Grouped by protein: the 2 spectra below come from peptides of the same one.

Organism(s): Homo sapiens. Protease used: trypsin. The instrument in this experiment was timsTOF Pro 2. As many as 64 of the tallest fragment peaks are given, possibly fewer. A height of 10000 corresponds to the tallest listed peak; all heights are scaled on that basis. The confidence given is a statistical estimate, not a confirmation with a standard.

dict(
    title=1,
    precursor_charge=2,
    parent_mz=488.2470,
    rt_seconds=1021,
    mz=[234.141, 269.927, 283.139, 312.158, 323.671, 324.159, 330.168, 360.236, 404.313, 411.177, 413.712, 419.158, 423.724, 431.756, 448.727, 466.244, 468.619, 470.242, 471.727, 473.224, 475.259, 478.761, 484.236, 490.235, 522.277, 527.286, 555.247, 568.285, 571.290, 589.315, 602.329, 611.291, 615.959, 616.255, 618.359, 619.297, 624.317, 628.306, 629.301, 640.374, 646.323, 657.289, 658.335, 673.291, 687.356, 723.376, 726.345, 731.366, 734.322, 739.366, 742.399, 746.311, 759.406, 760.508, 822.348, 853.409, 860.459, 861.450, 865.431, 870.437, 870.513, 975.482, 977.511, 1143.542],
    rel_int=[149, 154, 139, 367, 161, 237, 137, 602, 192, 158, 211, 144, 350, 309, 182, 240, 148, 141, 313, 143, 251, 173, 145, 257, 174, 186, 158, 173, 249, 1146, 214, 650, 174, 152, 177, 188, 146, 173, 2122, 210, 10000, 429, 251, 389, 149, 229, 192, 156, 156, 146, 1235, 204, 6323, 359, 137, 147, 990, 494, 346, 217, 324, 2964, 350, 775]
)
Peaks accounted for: 360.24 y3 +KGR; 475.26 y4 +D; 589.32 y5 +N; 646.32 y6 +G; 323.67 y6^2; 759.41 y7 +L; 860.46 y8 +T; 330.17 b3 +DTL; 616.26 b6 +GND; 571.29 y5-H2O; 628.31 y6-H2O; 629.30 y6-NH3; 742.40 y7-NH3; 312.16 b3-H2O; 726.35 b7-H2O; 975.48 precursor
Call: DTLGNDKGR, probability 0.99

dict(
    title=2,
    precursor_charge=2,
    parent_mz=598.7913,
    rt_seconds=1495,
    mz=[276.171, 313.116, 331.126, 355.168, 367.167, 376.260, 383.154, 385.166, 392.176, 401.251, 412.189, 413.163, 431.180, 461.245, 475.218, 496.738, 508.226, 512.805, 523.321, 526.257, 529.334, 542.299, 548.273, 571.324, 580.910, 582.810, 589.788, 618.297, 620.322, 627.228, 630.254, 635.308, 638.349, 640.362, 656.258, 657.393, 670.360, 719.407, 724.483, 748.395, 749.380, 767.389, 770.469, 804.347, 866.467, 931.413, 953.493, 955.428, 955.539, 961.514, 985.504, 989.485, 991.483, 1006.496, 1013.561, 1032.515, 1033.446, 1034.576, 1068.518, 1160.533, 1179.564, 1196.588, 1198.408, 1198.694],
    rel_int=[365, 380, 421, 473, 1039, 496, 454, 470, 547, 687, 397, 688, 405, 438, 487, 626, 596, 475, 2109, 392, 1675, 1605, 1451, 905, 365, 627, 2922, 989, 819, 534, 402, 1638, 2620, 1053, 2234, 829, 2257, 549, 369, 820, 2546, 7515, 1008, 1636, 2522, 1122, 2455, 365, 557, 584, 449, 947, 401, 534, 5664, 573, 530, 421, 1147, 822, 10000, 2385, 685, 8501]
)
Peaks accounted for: 376.26 y3 +KTK; 523.32 y4 +F; 638.35 y5 +D; 767.39 y6 +E; 866.47 y7 +V; 953.49 y8 +S; 1068.52 y9 +D; 331.13 b3 +QDS; 475.22 b8^2; 749.38 y6-H2O; 526.26 y9-NH3^2; 313.12 b3-H2O; 412.19 b4-H2O; 413.16 b4-NH3; 656.26 b6-H2O; 931.41 b8-H2O; 1033.45 b9-NH3; 589.79 precursor-H2O^2; 431.18 int. DSVE
Call: QDSVEDFKTK, probability 0.99

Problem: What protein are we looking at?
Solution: Keratin, type II cytoskeletal 4 (KRT4, P19013).

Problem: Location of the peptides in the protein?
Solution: DTLGNDKGR (200-208), QDSVEDFKTK (217-226).

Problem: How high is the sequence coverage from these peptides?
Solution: Out of 520 residues, 19; that is 4%.